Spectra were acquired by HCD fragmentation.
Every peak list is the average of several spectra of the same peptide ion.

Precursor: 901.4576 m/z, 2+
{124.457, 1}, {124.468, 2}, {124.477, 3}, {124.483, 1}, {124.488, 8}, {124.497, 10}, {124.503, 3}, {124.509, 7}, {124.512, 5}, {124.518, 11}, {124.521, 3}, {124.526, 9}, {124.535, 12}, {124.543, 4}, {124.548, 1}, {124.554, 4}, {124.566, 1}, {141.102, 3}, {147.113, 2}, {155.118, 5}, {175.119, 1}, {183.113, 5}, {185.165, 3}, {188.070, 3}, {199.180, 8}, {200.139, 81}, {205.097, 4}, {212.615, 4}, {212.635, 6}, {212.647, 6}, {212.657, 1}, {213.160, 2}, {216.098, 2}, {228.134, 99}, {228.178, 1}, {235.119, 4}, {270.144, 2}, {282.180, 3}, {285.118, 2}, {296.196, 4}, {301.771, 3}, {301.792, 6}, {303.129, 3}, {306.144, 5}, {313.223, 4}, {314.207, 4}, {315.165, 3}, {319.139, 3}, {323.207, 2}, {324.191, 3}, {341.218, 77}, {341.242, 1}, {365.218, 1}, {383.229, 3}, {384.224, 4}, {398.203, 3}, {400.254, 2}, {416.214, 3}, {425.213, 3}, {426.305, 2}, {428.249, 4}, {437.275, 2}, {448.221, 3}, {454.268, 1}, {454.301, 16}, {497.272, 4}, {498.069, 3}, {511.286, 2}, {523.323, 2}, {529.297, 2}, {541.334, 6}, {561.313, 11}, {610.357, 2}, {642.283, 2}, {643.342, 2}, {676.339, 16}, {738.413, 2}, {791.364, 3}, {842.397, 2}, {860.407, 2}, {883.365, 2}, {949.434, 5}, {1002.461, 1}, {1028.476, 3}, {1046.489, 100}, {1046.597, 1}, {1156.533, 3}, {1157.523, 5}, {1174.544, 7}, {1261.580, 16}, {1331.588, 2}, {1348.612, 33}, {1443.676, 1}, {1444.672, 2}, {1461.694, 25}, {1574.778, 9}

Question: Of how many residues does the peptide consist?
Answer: The peptide has 16 residues.

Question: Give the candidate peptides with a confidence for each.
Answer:
1) NIILSSQPGTDDRVTW - 0.99

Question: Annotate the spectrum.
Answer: a2+ 200.139 | y1+ 205.097 | internal SQ 216.098 | b2+ 228.134 | internal SSQ-H2O 285.118 | internal ILS-H2O 296.196 | internal SSQ 303.129 | y2+ 306.144 | a3+ 313.223 | internal ILS 314.207 | b3-H2O+ 323.207 | b3-NH3+ 324.191 | b3+ 341.218 | internal LSSQ 416.214 | a4+ 426.305 | b4-NH3+ 437.275 | b4+ 454.301 | b5-H2O+ 523.323 | b5+ 541.334 | y4+ 561.313 | b6-H2O+ 610.357 | internal PGTDDR 642.283 | y5+ 676.339 | b7-H2O+ 738.413 | y6+ 791.364 | y8+ 949.434 | y9-H2O+ 1028.476 | y9+ 1046.489 | y10-H2O+ 1156.533 | y10-NH3+ 1157.523 | y10+ 1174.544 | y11+ 1261.580 | y12-NH3+ 1331.588 | y12+ 1348.612 | y13-H2O+ 1443.676 | y13-NH3+ 1444.672 | y13+ 1461.694 | y14+ 1574.778

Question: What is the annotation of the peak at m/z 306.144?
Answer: At m/z 306.144 the ion is y2+, which denotes the last 2 residues (TW), charge 1+.

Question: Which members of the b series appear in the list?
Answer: b2, b3, b4 and b5.